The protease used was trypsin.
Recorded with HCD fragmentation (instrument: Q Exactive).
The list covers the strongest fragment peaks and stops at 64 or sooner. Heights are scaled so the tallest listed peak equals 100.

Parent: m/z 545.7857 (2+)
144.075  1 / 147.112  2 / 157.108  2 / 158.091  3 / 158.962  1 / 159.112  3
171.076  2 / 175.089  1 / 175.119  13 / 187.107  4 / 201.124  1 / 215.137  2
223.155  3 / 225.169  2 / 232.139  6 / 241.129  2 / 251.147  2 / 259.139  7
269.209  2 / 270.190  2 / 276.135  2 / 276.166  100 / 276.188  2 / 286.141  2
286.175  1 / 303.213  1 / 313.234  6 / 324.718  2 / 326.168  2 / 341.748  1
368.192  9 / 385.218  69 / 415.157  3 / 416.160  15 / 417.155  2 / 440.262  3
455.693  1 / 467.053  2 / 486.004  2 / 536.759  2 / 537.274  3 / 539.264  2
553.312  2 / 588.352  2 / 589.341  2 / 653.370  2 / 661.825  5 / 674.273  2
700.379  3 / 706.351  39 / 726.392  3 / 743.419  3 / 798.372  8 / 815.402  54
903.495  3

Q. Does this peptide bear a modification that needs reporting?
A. No.

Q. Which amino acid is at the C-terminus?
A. Residue: arginine (R).

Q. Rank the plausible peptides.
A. RLDPAFDTR
Est. probability: 95%

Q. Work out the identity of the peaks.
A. 157.11 is y1-H2O, 158.09 is y1-NH3, 175.12 is y1, 259.14 is y2-NH3, 270.19 is b2, 276.17 is y2, 326.17 is int LDP, 368.19 is b3-NH3, 385.22 is b3, 537.27 is parent-NH3(2+), 553.31 is b5, 700.38 is b6, 706.35 is y6, 798.37 is b7-NH3, 815.40 is b7

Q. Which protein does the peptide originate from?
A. HTH OST-type domain-containing protein (MMINT_00950, R9T443, Methanomassiliicoccus intestinalis), residues 207 to 215.

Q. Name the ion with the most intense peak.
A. It is y2 at m/z 276.166: the last 2 residues (TR), charge 1+.

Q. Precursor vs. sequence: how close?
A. Error in ppm: +0.1 (calculated m/z 545.7856).

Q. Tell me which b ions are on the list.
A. b2, b3, b5, b6 and b7.